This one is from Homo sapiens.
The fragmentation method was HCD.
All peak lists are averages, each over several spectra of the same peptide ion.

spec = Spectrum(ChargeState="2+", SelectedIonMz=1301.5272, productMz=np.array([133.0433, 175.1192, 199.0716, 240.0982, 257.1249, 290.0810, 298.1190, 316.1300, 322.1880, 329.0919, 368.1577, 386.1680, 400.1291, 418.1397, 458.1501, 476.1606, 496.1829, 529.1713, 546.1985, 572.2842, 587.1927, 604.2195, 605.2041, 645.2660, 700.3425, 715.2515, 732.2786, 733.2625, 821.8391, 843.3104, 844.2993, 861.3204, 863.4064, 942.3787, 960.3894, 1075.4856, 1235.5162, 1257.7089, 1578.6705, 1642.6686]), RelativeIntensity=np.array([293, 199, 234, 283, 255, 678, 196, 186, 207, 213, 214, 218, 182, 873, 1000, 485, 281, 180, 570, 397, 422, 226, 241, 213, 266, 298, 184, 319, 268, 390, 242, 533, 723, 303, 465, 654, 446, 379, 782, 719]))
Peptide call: EWC[+57.0215]EQQVPYM[+15.9949]C[+57.0215]PDYQSYFR (0.99)
Modified residues: carbamidomethylation on C3, oxidation on M10 and carbamidomethylation on C11
Chemical formula: C115H156N28O36S3
Calculated mass: 2601.0399 Da
Matched intensity: 87%
Bond coverage: 13 of 18
Source protein: Keratin, type I cuticular Ha5 (KRT35, Q92764)
Protein positions: 131-149
Marked peaks:
175.1192  y1
322.1880  y2
572.2842  y4
700.3425  y5
863.4064  y6
1075.4856  y8
1235.5162  y9
1642.6686  y12
821.8391  y12(2+)
316.1300  b2
476.1606  b3
605.2041  b4
733.2625  b5
861.3204  b6
960.3894  b7
1578.6705  y12-CH4SO
298.1190  b2-H2O
458.1501  b3-H2O
587.1927  b4-H2O
715.2515  b5-H2O
843.3104  b6-H2O
844.2993  b6-NH3
942.3787  b7-H2O
257.1249  int QQ
290.0810  int C[+57.0215]E
368.1577  int EQQ-H2O
386.1680  int EQQ
400.1291  int C[+57.0215]EQ-H2O
418.1397  int C[+57.0215]EQ
546.1985  int C[+57.0215]EQQ
604.2195  int WC[+57.0215]EQ
133.0433  imm(C(cam))